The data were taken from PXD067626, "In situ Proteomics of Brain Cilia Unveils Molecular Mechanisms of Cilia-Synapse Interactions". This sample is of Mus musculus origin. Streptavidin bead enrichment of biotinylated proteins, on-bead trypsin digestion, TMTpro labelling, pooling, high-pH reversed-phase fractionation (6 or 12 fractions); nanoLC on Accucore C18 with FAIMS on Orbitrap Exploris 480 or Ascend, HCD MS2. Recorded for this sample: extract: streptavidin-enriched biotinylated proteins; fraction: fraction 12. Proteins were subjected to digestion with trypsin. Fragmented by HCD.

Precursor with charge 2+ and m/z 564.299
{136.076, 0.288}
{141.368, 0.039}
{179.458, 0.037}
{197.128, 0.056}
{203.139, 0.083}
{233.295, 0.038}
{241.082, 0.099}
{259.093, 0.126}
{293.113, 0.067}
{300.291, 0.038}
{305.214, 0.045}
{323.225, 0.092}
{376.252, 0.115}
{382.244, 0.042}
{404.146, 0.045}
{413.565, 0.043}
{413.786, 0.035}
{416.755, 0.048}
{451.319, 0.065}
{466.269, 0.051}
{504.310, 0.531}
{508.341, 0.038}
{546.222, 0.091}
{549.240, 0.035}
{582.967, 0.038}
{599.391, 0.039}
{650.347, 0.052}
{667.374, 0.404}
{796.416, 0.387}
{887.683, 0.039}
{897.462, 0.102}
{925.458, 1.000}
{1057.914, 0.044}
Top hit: [TMTpro]-AQYEEIA (80%); alternatively [TMTpro]-AQYEELA (10%)
I/L variants: identical fragment masses.
Assigned peaks for the leading candidate: 136.08 imm. Y | 203.14 y2+ | 241.08 internal EE-H2O | 259.09 internal EE | 293.11 internal YE | 305.21 cleaved tag | 376.25 b1+ | 504.31 b2+ | 650.35 b3-NH3+ | 667.37 b3+ | 796.42 b4+ | 897.46 a5+ | 925.46 b5+